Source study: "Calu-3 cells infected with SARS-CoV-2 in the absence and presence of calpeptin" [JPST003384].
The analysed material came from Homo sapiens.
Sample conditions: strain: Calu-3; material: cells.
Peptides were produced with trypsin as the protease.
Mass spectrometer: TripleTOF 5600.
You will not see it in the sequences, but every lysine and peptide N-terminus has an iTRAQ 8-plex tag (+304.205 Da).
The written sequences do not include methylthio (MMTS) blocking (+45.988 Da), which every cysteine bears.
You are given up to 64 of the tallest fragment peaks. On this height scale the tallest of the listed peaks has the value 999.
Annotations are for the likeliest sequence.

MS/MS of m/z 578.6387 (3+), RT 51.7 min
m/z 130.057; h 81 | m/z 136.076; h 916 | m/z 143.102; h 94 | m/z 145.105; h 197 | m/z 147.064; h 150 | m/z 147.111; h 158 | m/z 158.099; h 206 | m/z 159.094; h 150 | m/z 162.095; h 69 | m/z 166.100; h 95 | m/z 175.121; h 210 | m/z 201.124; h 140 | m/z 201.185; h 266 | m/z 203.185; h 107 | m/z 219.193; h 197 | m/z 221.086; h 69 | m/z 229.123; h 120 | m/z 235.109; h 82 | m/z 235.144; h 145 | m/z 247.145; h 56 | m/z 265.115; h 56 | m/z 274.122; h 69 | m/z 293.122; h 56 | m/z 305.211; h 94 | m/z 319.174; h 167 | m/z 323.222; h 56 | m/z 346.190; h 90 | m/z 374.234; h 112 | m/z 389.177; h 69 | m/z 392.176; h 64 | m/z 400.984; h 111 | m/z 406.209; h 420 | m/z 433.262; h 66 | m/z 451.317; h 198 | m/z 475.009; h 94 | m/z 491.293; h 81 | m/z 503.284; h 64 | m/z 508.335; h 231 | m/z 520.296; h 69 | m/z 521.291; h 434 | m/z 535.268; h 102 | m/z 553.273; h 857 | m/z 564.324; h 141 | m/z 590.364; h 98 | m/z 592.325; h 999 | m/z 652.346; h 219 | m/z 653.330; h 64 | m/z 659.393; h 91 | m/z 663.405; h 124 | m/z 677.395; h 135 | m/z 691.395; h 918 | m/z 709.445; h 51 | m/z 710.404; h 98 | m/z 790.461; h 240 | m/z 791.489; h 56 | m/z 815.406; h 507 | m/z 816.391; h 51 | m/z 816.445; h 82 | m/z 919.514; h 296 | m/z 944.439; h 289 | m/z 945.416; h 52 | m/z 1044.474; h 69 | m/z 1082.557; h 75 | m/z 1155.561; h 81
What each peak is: 175.121 = y1+ +R | 319.174 = y3+ +GS | 406.209 = y4+ +S | 553.273 = y5+ +F | 652.346 = y6+ +V | 815.406 = y7+ +Y | 944.439 = y8+ +E | 521.291 = b2+ +SE | 592.325 = b3+ +A | 691.395 = b4+ +V | 790.461 = b5+ +V | 919.514 = b6+ +E | 1082.557 = b7+ +Y | 389.177 = y4-NH3+ | 535.268 = y5-H2O+ | 503.284 = b2-H2O+ | 564.324 = a3+ | 235.109 = internal-FS | 247.145 = internal-VF | 136.076 = Imm-Y | 305.211 = tag ion
Ranked matches:
1) SEAVVEYVFSGSR (0.99)
Molecular formula: C70[13C]7H120N19[15N]O25
Monoisotopic mass: 1732.8939 Da
Precursor error: +0.2 ppm
Explained intensity: 61%
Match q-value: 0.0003
Taxon: Homo sapiens
Measured neutral mass: 1732.894 Da
Order taken from the database: S1-E2, G11-S12